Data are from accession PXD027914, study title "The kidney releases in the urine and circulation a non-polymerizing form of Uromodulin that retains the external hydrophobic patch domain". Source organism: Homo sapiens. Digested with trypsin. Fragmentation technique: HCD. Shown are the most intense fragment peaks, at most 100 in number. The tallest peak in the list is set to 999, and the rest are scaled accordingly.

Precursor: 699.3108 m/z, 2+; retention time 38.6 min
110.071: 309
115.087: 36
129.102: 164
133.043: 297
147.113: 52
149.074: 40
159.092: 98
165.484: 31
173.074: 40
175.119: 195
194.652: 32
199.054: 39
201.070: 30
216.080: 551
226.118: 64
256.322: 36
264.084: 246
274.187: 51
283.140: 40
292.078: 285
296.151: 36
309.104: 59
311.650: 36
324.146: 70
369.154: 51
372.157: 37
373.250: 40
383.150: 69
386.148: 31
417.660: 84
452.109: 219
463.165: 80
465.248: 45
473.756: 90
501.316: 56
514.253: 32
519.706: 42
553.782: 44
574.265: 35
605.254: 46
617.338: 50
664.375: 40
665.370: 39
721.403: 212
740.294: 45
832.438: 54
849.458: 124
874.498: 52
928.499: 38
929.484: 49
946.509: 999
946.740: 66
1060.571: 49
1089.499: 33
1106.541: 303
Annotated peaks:
- 133.043: a1
- 175.119: y1
- 226.118: internal PQ
- 264.084: a2
- 274.187: y2
- 283.140: internal PQG
- 292.078: b2
- 386.148: internal C[Carbamidomethyl]PQ
- 452.109: b3
- 465.248: y8-NH3++
- 473.756: y8++
- 501.316: y4
- 574.265: internal PQGYQ
- 664.375: y5
- 721.403: y6
- 832.438: y7-NH3
- 849.458: y7
- 929.484: y8-NH3
- 946.509: y8
- 1106.541: y9
Suggested sequence: C[Carbamidomethyl]MC[Carbamidomethyl]PQGYQVVR
Confidence: firm
PTMs: carbamidomethylation on C1 and carbamidomethylation on C3
Calculated mass: 1396.6050 Da
Precursor error: +1.5 ppm
Intensity explained: 57%
Cleavages seen: 8 of 10
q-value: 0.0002
Protein: EGF-containing fibulin-like extracellular matrix protein 1 (EFEMP1, Q12805)
Residues: 318-328
Neutral mass: 1396.607 Da
Specificity: one end was not made by the enzyme
Order not fixed by the main ion series: C1-M2, Q8-V9